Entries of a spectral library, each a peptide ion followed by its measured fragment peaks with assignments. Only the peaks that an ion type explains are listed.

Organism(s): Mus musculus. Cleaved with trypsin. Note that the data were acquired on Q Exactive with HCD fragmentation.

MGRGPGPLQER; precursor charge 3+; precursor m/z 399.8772
<peak mz="699.376" i="79"/> "y6"|<peak mz="642.353" i="119"/> "y5"|<peak mz="556.263" i="761"/> "b6"|<peak mz="545.304" i="544"/> "y4"|<peak mz="533.791" i="978"/> "y10^2"|<peak mz="528.271" i="139"/> "a6"|
<peak mz="432.220" i="622"/> "y3"|<peak mz="415.194" i="137"/> "y3-NH3"|<peak mz="414.210" i="100"/> "y3-H2O"|<peak mz="327.163" i="154"/> "b7^2"|<peak mz="321.682" i="171"/> "y5^2"|<peak mz="313.166" i="97"/> "y5-NH3^2"|
<peak mz="304.160" i="187"/> "y2"|<peak mz="211.144" i="95"/> "int PL"|<peak mz="183.149" i="251"/> "int PL-CO"|<peak mz="175.119" i="649"/> "y1"|<peak mz="158.093" i="149"/> "y1-NH3"|<peak mz="155.081" i="84"/> "int GP"|
<peak mz="127.087" i="125"/> "int GP-CO"|<peak mz="112.087" i="178"/> "immonium R-NH3"|<peak mz="104.053" i="698"/> "immonium M"|<peak mz="102.055" i="72"/> "immonium E"|<peak mz="101.071" i="85"/> "immonium Q"|<peak mz="86.097" i="999"/> "immonium L/I"|
<peak mz="84.045" i="121"/> "immonium E-H2O"
Certainty: high, 99%